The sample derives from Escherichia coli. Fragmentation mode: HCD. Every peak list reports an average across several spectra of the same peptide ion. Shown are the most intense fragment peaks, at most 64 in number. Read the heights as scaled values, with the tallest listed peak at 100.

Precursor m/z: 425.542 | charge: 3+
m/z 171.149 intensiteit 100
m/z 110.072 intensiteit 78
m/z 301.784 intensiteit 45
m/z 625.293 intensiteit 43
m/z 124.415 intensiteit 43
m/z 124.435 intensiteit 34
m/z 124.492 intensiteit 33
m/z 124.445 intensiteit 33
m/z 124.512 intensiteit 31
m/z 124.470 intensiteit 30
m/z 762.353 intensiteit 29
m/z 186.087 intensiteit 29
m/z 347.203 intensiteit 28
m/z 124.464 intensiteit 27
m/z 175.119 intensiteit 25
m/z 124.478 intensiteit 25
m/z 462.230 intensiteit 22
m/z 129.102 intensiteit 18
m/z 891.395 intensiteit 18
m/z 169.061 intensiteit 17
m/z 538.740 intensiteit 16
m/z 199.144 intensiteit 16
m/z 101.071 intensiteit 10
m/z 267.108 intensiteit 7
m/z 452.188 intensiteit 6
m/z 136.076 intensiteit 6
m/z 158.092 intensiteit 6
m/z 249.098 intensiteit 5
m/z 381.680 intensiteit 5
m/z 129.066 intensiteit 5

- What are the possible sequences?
  VVGQEHYDTAR
Match probability: 99%

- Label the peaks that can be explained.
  {"101.071": "imm Q", "110.072": "imm H", "136.076": "imm Y", "158.092": "y1-NH3", "171.149": "a2", "175.119": "y1", "186.087": "GQ internal", "199.144": "b2", "249.098": "EH-H2O internal", "267.108": "EH internal", "347.203": "y3", "381.680": "y6++", "452.188": "GQEH internal", "462.230": "y4", "538.740": "y9++", "625.293": "y5", "762.353": "y6", "891.395": "y7"}

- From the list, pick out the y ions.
  y1, y3, y4, y5, y6, y7 and y9.